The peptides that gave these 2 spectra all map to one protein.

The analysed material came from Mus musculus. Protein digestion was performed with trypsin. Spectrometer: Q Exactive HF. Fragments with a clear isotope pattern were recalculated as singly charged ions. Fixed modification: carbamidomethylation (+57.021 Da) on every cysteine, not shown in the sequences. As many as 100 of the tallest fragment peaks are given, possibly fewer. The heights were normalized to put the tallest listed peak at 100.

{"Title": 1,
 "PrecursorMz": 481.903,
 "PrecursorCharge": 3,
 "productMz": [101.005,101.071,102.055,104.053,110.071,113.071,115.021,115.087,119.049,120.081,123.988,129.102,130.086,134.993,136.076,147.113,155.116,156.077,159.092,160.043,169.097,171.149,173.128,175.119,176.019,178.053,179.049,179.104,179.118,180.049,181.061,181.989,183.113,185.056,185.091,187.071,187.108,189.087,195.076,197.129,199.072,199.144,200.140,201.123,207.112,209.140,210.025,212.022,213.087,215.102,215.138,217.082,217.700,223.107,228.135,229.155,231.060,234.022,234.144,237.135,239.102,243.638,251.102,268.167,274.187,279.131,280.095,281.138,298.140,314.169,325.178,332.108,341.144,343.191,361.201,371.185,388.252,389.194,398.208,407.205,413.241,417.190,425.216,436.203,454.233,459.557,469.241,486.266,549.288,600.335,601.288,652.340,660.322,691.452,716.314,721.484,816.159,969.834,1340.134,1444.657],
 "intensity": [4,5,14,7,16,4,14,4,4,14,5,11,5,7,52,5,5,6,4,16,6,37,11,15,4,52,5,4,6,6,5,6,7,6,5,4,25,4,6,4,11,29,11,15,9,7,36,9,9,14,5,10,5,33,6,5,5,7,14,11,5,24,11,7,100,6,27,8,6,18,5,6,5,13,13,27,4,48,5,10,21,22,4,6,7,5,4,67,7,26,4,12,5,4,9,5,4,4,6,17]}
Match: VVVDVSEDDPDVR - 0.99
Explained peaks: 102.06 = Imm-E | 171.15 = a2 | 175.12 = y1 | 199.14 = b2 | 243.64 = y4(2+) | 274.19 = y2 | 314.17 = int. VVD | 332.11 = int. SED | 413.24 = b4 | 469.24 = y4-17 | 486.27 = y4 | 601.29 = y5 | 716.31 = y6

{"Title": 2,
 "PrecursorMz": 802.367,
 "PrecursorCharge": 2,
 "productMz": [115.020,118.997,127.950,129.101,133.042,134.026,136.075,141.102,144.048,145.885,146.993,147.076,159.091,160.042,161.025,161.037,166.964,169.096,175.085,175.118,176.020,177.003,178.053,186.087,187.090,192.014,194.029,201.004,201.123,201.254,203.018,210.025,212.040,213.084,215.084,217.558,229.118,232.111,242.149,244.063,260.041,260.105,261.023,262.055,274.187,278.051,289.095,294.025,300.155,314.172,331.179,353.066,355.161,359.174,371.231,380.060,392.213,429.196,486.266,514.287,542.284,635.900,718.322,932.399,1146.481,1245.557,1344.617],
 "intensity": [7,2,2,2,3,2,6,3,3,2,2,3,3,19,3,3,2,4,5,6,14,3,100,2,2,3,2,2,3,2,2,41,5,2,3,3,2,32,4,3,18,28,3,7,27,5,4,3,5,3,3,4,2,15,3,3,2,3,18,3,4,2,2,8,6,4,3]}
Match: CVVVDVSEDDPDVR - 0.99
Explained peaks: 133.04 = a1 | 175.12 = y1 | 232.11 = a2 | 260.11 = b2 | 274.19 = y2 | 314.17 = int. VVD | 331.18 = a3 | 359.17 = b3 | 486.27 = y4 | 932.40 = y8 | 1146.48 = y10 | 1245.56 = y11 | 1344.62 = y12

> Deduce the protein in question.
MAb 110 heavy chain (HC, A0A0F7QZE4).

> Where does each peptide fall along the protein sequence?
CVVVDVSEDDPDVR (286-299), VVVDVSEDDPDVR (287-299).

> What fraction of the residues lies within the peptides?
They cover 14 of 472 residues (3%).